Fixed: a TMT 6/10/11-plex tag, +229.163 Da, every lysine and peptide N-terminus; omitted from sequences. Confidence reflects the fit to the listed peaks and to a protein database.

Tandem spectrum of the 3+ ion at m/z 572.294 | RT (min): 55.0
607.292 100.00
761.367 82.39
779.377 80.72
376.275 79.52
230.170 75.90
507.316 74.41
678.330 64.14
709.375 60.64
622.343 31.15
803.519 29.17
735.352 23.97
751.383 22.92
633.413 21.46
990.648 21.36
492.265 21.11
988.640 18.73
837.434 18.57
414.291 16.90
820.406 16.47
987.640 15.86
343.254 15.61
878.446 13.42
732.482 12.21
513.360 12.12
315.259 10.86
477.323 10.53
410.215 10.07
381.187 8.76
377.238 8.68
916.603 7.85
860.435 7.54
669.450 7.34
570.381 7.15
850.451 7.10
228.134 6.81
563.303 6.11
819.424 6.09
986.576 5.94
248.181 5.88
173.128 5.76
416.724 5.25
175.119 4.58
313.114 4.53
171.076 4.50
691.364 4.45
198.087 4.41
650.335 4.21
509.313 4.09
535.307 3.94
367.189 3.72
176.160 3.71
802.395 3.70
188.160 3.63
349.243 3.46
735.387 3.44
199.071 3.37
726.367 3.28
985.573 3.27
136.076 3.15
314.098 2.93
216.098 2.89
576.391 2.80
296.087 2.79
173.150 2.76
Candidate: FDDATVQSDMK
Confidence in the match: 0.99
Modifications: only the fixed ones
Chemical formula: C68[13C]8H121N15[15N]2O25S
Calculated monoisotopic mass: 1713.8649 Da
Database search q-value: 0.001
Observed mass: 1713.860 Da
Stretches of unproven order: none
Fragment matches:
198.087 QS-H2O internal
216.098 QS internal
228.134 VQ internal
230.170 cleaved tag
349.243 a1
376.275 y1
377.238 b1
410.215 y5-H2O++
492.265 b2
507.316 y2
607.292 b3
622.343 y3
650.335 a4
678.330 b4
691.364 y4-H2O
709.375 y4
751.383 a5
761.367 b5-H2O
779.377 b5
819.424 y5-H2O
820.406 y5-NH3
837.434 y5
850.451 a6
860.435 b6-H2O
878.446 b6

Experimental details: Sample source (organism): Drosophila melanogaster. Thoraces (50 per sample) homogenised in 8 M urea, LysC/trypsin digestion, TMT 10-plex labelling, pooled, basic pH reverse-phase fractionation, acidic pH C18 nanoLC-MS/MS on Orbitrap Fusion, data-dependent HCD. Sample conditions: run type: fraction series; strain: w1118; material: thorax (skeletal muscle), male; mixed conditions: age 1 week and 8 weeks; fraction: 8. Protein digestion was performed with trypsin. Tandem mass spectra were obtained on Orbitrap Fusion by means of HCD fragmentation.